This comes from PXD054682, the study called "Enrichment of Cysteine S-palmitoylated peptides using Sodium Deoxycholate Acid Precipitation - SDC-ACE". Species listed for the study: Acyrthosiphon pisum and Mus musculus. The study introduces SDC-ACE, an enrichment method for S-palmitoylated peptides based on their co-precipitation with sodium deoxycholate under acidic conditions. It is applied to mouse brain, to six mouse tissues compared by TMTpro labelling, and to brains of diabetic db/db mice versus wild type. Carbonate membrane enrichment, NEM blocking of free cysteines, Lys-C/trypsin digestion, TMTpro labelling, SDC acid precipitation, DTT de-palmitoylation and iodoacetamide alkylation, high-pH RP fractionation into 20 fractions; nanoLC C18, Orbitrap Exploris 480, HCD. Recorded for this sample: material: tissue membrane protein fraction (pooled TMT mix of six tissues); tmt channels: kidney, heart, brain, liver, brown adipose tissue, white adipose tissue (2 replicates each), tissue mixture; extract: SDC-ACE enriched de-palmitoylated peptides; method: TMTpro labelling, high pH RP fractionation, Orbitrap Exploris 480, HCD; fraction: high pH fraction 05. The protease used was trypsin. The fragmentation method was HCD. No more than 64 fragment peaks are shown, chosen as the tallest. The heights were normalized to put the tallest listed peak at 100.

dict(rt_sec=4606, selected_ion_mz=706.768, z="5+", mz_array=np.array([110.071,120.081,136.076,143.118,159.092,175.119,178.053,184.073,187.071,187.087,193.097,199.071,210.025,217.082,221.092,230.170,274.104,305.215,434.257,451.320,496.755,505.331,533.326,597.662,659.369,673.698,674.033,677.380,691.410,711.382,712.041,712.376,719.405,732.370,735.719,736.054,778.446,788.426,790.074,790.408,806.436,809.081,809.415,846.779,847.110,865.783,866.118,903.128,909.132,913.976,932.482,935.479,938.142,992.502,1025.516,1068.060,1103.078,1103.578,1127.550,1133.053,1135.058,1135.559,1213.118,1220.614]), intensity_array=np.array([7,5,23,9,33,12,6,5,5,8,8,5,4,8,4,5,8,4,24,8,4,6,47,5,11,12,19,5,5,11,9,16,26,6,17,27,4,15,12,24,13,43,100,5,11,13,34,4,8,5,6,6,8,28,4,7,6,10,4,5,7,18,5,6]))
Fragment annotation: y18 3+ isotope (809.415), b2 (533.326), y18 3+ (809.081), y20 3+ isotope (866.118), immonium W (159.092), b6 (992.502), y16 3+ isotope (736.054), b3 (719.405), b1 (434.257), y17 3+ isotope (790.408), immonium Y (136.076), y14 3+ isotope (674.033), y16 3+ (735.719), y15 3+ isotope (712.376), b4-H2O (788.426), b4 (806.436), y20 3+ (865.783), y14 3+ (673.698), y17 3+ (790.074), y1 (175.119), y19 3+ isotope (847.110), y9 2+ (711.382), y16 2+ isotope (1103.578), y15 3+ (712.041), int. SEG (274.104), int. GY-CO (193.097), int. SE (217.082), y6 (732.370), y16 2+ (1103.078), a2 (505.331), b5 (935.479), y19 3+ (846.779), y12 3+ (597.662), int. SE-H2O (199.071), int. EG (187.071), y18 2+ (1213.118), a3 (691.410), int. GY (221.092), a4 (778.446), whole tag (305.215)
Match: (+304.21)-EVWSEGLGYADVENRVPC(+57.02)K(+304.21)PETVMR
Reliability: 99%
PTMs: a TMTpro tag on the N-terminus, carbamidomethylation on C18 and a TMTpro tag on K19; Calculated monoisotopic mass: 3528.7991 Da; Intensity explained: 81%; Cleavages seen: 15 of 24; Neutral mass: 3528.804 Da; Order not shown by the fragments: V12-E13, N14-V16, P17-K19, P20-M24